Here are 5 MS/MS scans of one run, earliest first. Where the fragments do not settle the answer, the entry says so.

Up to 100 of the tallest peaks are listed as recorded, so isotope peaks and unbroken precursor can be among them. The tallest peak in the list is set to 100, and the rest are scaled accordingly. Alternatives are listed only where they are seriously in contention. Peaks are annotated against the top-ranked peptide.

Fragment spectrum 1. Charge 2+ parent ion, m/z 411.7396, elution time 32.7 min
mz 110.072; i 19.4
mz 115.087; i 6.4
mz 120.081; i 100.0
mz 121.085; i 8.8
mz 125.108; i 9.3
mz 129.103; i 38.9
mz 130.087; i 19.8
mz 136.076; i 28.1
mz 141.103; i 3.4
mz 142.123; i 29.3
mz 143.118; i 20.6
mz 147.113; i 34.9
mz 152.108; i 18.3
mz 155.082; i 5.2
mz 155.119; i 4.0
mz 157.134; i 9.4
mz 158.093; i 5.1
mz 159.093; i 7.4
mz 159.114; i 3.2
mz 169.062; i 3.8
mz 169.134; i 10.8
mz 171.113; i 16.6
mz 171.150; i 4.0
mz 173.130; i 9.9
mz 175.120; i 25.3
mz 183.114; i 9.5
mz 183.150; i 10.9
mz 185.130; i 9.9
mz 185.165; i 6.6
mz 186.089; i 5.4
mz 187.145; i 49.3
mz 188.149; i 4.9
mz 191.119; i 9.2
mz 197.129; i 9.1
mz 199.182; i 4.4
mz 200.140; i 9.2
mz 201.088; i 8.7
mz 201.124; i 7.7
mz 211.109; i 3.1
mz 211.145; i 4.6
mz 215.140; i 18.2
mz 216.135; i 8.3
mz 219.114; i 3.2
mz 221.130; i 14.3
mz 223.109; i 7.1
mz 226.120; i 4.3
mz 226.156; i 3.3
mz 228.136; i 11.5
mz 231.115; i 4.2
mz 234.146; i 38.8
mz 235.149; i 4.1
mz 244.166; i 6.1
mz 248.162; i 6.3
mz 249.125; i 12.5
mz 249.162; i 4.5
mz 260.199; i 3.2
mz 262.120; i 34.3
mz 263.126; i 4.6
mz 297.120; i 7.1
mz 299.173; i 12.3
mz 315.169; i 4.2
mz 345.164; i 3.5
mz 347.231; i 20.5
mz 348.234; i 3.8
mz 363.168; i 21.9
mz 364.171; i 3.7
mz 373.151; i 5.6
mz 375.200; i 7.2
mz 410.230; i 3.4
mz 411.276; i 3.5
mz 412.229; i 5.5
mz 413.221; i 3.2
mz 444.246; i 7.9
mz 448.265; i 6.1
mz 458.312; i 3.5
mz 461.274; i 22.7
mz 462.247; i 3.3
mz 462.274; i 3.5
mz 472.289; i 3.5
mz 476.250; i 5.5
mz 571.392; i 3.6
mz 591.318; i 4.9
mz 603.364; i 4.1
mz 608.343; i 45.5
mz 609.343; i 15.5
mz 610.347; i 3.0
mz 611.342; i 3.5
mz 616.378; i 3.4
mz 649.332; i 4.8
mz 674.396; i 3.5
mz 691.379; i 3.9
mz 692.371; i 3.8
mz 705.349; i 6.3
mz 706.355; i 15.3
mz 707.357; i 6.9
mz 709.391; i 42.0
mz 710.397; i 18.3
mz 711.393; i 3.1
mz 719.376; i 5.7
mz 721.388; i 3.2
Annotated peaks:
| m/z | ion |
|---|---|
| 147.11 | y1 |
| 234.15 | y2 |
| 347.23 | y3 |
| 461.27 | y4 |
| 608.34 | y5 |
| 709.39 | y6 |
| 215.14 | b2 |
| 476.25 | b4 |
| 129.10 | y1-H2O |
| 130.09 | y1-NH3 |
| 216.14 | y2-H2O |
| 444.25 | y4-NH3 |
| 591.32 | y5-NH3 |
| 691.38 | y6-H2O |
| 692.37 | y6-NH3 |
| 197.13 | b2-H2O |
| 187.15 | a2 |
| 315.17 | internal-NLS |
| 363.17 | internal-TFN |
| 120.08 | imm. F |
| 121.09 | imm. F+i |
| 188.15 | a2+i |
| 235.15 | y2+i |
| 348.23 | y3+i |
| 364.17 | internal-TFN+i |
| 462.27 | y4+i |
| 609.34 | y5+i |
| 610.35 | y5+2i |
| 710.40 | y6+i |
Sequence: LTFNLSK [fair]; or LTFNISK [speculative]
Leucine and isoleucine cannot be told apart here.

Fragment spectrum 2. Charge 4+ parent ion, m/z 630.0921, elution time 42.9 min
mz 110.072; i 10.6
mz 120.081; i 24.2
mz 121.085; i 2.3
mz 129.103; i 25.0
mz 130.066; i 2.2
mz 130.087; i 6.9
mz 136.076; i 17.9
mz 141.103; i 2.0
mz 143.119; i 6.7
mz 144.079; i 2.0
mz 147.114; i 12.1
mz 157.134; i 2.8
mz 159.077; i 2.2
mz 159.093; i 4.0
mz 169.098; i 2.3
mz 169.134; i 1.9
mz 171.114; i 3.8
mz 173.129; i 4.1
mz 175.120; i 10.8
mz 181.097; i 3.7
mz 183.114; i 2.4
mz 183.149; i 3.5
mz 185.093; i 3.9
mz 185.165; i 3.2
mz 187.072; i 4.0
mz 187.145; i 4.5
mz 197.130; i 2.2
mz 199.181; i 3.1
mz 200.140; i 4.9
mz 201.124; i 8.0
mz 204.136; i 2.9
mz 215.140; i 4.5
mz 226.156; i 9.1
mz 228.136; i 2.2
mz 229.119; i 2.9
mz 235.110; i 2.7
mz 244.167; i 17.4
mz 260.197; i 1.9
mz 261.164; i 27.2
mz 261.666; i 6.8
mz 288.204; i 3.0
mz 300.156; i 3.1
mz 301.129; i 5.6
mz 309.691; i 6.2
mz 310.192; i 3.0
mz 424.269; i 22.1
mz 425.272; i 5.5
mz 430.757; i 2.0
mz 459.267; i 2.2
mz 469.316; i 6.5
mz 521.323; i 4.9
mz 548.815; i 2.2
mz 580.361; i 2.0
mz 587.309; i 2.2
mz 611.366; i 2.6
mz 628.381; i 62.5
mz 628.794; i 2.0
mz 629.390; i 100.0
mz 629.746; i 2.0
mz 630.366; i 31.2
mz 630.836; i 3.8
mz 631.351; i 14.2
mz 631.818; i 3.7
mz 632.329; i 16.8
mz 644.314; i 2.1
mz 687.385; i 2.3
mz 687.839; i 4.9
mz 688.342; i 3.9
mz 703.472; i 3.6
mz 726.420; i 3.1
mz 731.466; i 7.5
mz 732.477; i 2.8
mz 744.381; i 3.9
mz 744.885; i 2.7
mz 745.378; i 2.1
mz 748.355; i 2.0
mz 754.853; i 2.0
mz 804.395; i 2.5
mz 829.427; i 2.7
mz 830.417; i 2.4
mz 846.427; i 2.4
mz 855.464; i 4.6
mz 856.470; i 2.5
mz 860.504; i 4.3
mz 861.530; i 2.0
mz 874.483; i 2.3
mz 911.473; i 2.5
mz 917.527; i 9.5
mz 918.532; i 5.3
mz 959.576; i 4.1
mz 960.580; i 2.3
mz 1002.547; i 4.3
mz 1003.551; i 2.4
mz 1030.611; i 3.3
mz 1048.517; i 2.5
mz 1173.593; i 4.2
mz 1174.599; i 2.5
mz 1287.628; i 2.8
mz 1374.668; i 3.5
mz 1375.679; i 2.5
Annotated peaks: -
Sequence: unassigned

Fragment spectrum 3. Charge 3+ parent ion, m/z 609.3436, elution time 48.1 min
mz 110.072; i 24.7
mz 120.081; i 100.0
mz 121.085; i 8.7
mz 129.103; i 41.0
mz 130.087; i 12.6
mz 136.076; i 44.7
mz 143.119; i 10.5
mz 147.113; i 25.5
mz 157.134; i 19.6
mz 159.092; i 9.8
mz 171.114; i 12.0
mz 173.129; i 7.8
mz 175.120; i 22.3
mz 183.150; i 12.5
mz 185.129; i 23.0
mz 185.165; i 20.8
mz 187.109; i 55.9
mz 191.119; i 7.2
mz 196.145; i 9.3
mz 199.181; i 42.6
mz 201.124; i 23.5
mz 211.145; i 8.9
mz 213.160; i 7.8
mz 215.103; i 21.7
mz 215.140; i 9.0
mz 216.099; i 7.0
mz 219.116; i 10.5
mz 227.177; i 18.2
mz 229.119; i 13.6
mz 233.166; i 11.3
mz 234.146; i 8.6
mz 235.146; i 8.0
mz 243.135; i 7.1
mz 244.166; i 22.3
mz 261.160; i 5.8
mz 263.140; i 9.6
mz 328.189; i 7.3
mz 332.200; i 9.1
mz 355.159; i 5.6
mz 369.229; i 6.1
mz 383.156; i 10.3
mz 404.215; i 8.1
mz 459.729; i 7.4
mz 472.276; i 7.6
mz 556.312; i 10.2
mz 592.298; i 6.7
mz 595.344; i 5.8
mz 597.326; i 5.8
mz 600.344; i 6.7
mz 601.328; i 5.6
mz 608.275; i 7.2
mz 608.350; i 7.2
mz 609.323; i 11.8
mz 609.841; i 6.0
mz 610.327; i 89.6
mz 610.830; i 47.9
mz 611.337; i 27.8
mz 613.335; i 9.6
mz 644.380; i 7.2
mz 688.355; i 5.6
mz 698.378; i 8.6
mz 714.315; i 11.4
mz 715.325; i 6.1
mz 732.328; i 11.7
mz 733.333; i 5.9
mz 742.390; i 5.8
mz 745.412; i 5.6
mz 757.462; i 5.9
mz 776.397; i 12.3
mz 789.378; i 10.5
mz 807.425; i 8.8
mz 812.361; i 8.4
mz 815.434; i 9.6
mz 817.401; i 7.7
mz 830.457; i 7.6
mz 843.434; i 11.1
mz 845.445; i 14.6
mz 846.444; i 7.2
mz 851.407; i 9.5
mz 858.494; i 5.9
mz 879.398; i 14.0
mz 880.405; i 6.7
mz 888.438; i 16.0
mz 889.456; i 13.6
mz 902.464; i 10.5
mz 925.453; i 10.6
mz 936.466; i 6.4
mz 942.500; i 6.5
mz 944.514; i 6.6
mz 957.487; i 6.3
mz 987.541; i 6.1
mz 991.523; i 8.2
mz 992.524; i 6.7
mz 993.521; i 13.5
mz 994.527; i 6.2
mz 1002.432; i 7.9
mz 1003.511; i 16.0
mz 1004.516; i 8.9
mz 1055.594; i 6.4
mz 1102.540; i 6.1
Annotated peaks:
| m/z | ion |
|---|---|
| 147.11 | y1 |
| 234.15 | y2 |
| 742.39 | y7 |
| 843.43 | y8 |
| 942.50 | y9 |
| 1055.59 | y10 |
| 227.18 | b2 |
| 129.10 | y1-H2O |
| 130.09 | y1-NH3 |
| 199.18 | a2 |
| 110.07 | imm. H |
| 120.08 | imm. F |
| 121.09 | imm. F+i |
Sequence: LIFPSGGVLVTNGSLHSK [good]

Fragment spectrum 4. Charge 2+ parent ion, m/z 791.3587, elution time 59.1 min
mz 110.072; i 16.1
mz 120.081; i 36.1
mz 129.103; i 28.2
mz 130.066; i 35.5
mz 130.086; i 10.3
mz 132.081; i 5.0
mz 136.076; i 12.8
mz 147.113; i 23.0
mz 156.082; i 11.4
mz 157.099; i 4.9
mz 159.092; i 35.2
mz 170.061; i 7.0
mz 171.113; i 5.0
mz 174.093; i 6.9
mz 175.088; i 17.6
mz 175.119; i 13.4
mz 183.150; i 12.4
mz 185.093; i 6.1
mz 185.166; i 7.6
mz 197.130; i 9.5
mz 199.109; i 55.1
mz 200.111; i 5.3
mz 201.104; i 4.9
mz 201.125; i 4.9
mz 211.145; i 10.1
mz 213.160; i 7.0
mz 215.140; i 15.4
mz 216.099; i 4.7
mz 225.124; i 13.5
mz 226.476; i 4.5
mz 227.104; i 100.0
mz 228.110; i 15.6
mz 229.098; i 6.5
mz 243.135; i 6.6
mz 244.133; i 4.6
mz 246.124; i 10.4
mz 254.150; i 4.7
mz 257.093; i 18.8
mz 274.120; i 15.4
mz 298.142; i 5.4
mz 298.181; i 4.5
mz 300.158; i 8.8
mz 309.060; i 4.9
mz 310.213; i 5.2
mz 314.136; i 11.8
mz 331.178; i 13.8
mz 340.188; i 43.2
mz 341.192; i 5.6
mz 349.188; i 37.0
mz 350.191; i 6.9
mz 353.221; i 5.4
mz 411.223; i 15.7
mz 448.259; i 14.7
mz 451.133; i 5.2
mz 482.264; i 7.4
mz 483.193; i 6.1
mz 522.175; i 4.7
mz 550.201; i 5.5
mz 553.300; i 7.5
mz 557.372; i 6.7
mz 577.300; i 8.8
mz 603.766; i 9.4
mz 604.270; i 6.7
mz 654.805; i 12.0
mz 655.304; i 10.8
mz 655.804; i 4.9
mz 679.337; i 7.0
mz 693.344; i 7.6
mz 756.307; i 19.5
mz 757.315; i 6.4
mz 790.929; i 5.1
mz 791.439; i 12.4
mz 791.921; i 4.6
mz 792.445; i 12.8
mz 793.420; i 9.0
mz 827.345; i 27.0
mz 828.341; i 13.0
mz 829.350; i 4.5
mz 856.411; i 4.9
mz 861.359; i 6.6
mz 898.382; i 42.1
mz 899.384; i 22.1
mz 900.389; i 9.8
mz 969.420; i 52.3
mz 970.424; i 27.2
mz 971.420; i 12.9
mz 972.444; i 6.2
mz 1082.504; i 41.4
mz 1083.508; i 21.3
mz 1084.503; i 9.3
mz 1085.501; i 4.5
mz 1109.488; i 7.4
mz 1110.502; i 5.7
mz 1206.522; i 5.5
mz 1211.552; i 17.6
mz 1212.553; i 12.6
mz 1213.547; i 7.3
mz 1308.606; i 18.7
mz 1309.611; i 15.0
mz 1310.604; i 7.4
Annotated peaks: -
Sequence: none found

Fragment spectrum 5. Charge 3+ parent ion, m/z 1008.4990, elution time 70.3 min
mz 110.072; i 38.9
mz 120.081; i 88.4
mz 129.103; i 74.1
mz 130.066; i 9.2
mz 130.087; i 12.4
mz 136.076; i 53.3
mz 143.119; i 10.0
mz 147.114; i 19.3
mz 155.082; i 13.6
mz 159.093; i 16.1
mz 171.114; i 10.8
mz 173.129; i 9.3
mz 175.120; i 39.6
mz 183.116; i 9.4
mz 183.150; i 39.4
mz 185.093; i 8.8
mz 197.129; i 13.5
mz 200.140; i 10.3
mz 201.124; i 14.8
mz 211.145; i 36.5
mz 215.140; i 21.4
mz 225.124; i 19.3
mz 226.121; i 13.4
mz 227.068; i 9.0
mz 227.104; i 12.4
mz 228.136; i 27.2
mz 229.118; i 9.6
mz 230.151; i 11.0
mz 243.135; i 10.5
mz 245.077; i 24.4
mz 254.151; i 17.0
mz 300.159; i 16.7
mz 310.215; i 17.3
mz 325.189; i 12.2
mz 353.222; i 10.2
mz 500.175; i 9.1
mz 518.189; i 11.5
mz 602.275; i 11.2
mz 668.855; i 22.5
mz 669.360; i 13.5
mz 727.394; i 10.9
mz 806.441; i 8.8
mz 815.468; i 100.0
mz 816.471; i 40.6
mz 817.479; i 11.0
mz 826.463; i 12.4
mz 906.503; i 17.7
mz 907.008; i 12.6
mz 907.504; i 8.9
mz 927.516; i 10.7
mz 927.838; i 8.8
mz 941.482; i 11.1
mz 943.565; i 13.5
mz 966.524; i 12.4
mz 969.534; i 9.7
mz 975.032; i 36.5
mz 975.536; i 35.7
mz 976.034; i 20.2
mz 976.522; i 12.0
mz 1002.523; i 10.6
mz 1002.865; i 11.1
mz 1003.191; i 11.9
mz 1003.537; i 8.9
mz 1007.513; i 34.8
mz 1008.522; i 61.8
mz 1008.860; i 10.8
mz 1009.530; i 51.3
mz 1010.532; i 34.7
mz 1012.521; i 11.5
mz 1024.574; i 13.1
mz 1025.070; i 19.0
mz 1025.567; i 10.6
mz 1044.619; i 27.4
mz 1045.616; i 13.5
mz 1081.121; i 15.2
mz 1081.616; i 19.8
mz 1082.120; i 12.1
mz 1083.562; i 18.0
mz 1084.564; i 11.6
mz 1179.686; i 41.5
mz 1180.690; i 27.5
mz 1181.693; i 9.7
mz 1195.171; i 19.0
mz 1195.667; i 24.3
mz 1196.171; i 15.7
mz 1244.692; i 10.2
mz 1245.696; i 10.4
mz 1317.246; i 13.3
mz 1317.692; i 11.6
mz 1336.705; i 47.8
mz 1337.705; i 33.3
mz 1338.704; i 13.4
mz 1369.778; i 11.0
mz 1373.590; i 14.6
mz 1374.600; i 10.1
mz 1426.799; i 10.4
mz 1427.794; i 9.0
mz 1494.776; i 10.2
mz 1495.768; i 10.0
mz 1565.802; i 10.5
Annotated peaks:
| m/z | ion |
|---|---|
| 147.11 | y1 |
| 1179.69 | y10 |
| 171.11 | b2 |
| 602.28 | b5 |
| 1373.59 | b12 |
| 129.10 | y1-H2O |
| 130.09 | y1-NH3 |
| 143.12 | a2 |
| 110.07 | imm. H |
| 120.08 | imm. F |
| 136.08 | imm. Y |
| 1180.69 | y10+i |
| 1181.69 | y10+2i |
| 1374.60 | b12+i |
Sequence: AVYHMPTTENDNPSSSIPLALQSLFYK [fair]

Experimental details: Protein digestion was performed with trypsin. Which fragmentation method? HCD.